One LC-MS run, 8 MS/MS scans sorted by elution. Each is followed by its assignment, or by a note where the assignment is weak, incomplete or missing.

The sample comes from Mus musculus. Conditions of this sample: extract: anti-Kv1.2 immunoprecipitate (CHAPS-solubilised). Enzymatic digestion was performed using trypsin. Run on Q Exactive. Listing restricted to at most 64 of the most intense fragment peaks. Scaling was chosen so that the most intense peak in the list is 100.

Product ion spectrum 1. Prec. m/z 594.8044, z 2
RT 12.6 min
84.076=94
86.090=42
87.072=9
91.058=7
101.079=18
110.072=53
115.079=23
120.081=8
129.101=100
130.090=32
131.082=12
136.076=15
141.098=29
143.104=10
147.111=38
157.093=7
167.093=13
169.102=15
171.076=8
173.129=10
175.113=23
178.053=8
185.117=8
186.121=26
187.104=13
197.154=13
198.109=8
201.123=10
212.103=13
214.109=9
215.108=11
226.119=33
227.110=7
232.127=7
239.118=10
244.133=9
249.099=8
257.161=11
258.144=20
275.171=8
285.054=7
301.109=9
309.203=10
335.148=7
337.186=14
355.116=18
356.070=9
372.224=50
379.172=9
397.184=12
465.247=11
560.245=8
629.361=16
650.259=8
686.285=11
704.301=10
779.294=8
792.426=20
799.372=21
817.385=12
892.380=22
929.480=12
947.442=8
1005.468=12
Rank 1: [Carbamidomethyl]-TTHYGSLPQK, weak
Precursor neutral mass: 1187.594 Da
Annotation:
y1 +K 147.111
y2 +Q 275.171
y3 +P 372.224
y6 +GSL 629.361
y7 +Y 792.426
y8 +H 929.480
y8^2 465.247
b3 +[Carbamidomethyl]-TTH 397.184
b4 +Y 560.245
b6 +GS 704.301
b7 +L 817.385
y1-18 129.101
y2-18 257.161
y2-17 258.144
b3-18 379.172
b6-18 686.285
b7-18 799.372
a1 131.082
a2 232.127
H immonium 110.072
Y immonium 136.076

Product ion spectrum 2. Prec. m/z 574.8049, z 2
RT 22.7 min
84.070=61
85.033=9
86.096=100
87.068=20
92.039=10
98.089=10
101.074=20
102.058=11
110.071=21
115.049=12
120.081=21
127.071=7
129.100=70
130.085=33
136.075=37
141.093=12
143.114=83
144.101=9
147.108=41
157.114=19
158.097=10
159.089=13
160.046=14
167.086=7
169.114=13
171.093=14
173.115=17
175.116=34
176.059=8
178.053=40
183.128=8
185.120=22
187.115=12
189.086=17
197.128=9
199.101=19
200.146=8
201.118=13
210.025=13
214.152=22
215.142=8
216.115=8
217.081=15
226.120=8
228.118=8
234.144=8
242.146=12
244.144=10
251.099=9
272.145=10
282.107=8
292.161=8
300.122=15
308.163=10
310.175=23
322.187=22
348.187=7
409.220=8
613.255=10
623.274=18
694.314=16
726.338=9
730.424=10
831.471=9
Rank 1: [Formyl]-STTTGHLIYK, weak / S[Formyl]TTTGHLIYK, very weak / ST[Formyl]TTGHLIYK, very weak / STT[Formyl]TGHLIYK, very weak
Precursor neutral mass: 1147.595 Da
Annotation (top candidate):
y2 +YK 310.175
y6 730.424
y7 +T 831.471
b2 +[Formyl]-ST 217.081
b6 613.255
b7 +L 726.338
y1-18 129.100
y1-17 130.085
b3-18 300.122
a2 189.086
internal-TGHL 409.220
L/I immonium 86.096
H immonium 110.071
Y immonium 136.075

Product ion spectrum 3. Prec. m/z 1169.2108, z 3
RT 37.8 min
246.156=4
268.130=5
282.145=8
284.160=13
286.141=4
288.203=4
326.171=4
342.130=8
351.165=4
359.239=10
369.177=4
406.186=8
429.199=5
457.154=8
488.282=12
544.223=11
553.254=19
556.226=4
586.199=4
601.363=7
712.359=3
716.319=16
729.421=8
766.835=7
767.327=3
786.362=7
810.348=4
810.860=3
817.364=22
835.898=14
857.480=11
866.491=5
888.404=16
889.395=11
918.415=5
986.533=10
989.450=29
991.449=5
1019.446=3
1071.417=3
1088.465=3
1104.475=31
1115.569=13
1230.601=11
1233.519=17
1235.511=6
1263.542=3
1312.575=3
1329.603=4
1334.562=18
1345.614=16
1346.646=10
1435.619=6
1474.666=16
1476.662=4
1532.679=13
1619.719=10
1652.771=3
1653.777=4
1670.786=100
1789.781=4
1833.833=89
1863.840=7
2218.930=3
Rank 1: ATLTVDKSSSATYM[Oxidation]ELRSLTSE[Methyl]DSAVYYC[Carbamidomethyl]AR, very weak
Precursor neutral mass: 3504.611 Da
Annotation:
y2 +AR 246.156
y3 +C[Carbamidomethyl] 406.186
y8 989.450
y9 +D 1104.475
y11 +SE[Methyl] 1334.562
y12 +T 1435.619
y23^2 1345.614
b7 729.421
y9-17^2 544.223

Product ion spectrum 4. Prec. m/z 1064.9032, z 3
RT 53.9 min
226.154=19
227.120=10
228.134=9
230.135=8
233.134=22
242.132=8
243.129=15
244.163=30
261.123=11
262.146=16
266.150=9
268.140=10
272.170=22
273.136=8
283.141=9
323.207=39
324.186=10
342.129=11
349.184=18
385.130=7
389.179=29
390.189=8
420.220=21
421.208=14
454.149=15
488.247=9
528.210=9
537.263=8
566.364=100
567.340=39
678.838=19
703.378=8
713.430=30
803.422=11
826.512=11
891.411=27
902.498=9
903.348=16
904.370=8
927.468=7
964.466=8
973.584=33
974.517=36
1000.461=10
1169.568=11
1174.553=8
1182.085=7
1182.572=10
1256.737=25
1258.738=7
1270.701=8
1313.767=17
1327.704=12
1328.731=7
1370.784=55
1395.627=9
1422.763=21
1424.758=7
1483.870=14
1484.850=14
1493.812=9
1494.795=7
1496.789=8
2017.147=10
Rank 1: TVAPSTCSKPTCPPPELLGGPSVFIFPPKPK, strong
Backbone bonds with an ion: 13 of 30
Precursor neutral mass: 3191.688 Da
Annotation:
y2 +PK 244.163
y5 +PPK 566.364
y6 +F 713.430
y7 +I 826.512
y8 +F 973.584
y11 +PSV 1256.737
y12 +G 1313.767
y13 +G 1370.784
y14 +L 1483.870
y19 2017.147
y28^3 974.517
y29^2 +A 1496.789
b11^2 537.263
y2-18 226.154
internal-LGG 228.134
internal-PPK 323.207
internal-PPPE 421.208

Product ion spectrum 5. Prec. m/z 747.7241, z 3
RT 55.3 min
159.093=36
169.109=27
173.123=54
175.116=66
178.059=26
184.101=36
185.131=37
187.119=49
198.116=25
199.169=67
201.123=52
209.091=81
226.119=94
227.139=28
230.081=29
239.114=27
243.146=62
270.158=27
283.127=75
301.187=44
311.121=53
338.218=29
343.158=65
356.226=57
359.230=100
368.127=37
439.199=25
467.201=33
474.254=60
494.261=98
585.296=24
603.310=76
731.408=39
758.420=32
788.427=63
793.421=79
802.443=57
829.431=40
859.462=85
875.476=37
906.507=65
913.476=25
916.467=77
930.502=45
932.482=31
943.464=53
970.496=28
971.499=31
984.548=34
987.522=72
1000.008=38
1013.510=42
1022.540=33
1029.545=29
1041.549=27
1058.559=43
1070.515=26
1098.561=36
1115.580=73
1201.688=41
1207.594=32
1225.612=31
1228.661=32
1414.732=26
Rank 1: NKLNDLED[Carbamidomethyl]ALQQAKEDLAR, weak / NKLNDLEDALQQAK[Carbamidomethyl]EDLAR, very weak / NKLNDLE[Carbamidomethyl]DALQQAKEDLAR, very weak
Precursor neutral mass: 2240.150 Da
Annotation (top candidate):
y1 +R 175.116
y5 603.310
y6 +K 731.408
y7 +A 802.443
y8 +Q 930.502
y9 +Q 1058.559
y12 +D[Carbamidomethyl]AL 1414.732
y16^2 943.464
y17^2 +L 1000.008
b2 +NK 243.146
b3 +L 356.226
b5 +ND 585.296
b9 1070.515
y8-17 913.476
y9-17 1041.549
b2-17 226.119
b3-18 338.218

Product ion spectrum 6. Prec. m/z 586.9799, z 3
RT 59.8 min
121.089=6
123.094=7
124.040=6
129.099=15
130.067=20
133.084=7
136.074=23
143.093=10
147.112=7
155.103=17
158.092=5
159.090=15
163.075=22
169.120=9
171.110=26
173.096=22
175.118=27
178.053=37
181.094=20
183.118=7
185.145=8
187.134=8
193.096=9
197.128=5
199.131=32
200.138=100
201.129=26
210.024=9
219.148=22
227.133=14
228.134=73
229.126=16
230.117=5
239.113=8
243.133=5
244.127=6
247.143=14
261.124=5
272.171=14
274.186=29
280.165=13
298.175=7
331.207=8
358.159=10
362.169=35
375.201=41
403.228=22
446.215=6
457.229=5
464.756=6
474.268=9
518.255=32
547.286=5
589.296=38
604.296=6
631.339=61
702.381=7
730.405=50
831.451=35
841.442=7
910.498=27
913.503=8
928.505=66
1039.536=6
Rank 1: [Carbamidomethyl]-AVFVDLEPTVIDEVR, moderate
Precursor neutral mass: 1757.918 Da
Annotation:
y1 +R 175.118
y2 +V 274.186
y3 +E 403.228
y4 +D 518.255
y5 +I 631.339
y6 +V 730.405
y7 +T 831.451
y8 +P 928.505
y8^2 464.756
b2 +[Carbamidomethyl]-AV 228.134
b3 +F 375.201
b4 +V 474.268
b5 +D 589.296
b6 +L 702.381
y1-17 158.092
y8-18 910.498
y9-18 1039.536
a2 200.138
internal-VF-28 219.148
internal-LE 243.133
internal-VF 247.143
internal-PTV-18 280.165
internal-PTV 298.175
internal-DLE 358.159
internal-FVD 362.169
internal-VDLE 457.229

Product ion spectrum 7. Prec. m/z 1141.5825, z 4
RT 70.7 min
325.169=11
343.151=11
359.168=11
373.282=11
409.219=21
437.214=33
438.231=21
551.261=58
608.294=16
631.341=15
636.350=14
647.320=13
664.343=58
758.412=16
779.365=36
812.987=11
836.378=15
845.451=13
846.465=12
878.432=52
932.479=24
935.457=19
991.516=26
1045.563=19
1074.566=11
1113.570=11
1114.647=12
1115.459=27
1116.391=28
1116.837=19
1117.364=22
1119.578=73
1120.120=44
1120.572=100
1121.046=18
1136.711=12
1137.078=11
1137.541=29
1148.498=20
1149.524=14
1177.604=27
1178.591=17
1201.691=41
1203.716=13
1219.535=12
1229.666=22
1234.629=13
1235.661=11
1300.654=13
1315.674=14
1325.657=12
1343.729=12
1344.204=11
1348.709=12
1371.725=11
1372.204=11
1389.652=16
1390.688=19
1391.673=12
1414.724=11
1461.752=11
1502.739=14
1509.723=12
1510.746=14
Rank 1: unknown
Precursor neutral mass: 4562.301 Da

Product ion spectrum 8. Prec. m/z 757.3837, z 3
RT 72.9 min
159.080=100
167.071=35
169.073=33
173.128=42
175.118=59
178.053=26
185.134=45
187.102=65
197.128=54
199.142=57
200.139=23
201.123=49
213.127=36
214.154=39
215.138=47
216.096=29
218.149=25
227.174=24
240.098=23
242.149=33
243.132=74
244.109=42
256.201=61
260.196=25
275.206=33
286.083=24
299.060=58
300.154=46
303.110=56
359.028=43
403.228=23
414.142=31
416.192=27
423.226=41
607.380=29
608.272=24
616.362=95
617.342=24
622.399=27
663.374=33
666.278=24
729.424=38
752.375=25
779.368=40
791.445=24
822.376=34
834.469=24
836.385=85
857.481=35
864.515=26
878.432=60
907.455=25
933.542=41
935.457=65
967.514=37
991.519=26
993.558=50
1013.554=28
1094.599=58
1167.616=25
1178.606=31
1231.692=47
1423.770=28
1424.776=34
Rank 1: TDLEM[Oxidation]QIESLTEELAYLKK, weak
Precursor neutral mass: 2269.129 Da
Annotation:
y2 +KK 275.206
y5 +AYL 622.399
y7 +EL 864.515
y8 +E 993.558
y9 +T 1094.599
y12 +ESL 1423.770
y12 13C 1424.776